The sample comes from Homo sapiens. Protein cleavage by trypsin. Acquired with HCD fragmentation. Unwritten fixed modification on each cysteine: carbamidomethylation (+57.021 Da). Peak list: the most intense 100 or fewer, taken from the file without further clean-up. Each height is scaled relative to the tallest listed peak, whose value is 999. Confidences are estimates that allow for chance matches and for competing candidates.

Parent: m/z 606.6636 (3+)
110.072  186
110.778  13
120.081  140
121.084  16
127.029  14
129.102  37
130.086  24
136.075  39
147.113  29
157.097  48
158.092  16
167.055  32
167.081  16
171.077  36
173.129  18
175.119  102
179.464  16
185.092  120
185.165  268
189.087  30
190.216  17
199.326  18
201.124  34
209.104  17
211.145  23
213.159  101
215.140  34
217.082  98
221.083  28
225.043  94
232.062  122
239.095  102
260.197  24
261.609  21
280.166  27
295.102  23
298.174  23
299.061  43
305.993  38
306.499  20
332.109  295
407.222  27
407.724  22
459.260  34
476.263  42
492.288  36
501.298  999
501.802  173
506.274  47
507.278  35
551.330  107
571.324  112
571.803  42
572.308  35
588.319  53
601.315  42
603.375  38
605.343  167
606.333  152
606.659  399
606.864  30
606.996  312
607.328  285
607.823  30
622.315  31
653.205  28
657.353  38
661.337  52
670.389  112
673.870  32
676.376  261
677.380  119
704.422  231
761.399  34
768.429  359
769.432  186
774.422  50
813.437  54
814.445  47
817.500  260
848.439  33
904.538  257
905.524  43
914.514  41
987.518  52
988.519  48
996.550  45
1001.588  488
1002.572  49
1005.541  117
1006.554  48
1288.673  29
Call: RAETLVFSTHAVISMR (0.90)
PTMs: none
Molecular formula: C79H132N24O23S
Theoretical neutral mass: 1816.9618 Da
Precursor error: +3.9 ppm
Bonds covered: 6 of 15
Protein match: G protein-activated inward rectifier potassium channel 2 (KCNJ6, P48051)
Protein positions: 199-214
Taxon: Homo sapiens
Precursor neutral mass: 1816.969 Da
Fragment annotation: 110.072 imm H, 120.081 imm F, 121.084 imm F 13C, 158.092 y1-17, 175.119 y1, 407.222 y7^2+, 407.724 y7^2+ 13C, 506.274 y4, 571.324 b5, 571.803 b10^2+, 572.308 b10^2+ 13C, 588.319 y5-17, 606.659 p^3+, 606.996 p^3+ 13C, 607.328 p^3+ 13C2, 670.389 b6, 676.376 y6, 677.380 y6 13C, 813.437 y7, 814.445 y7 13C, 987.518 b9-18, 988.519 b9-18 13C, 1005.541 b9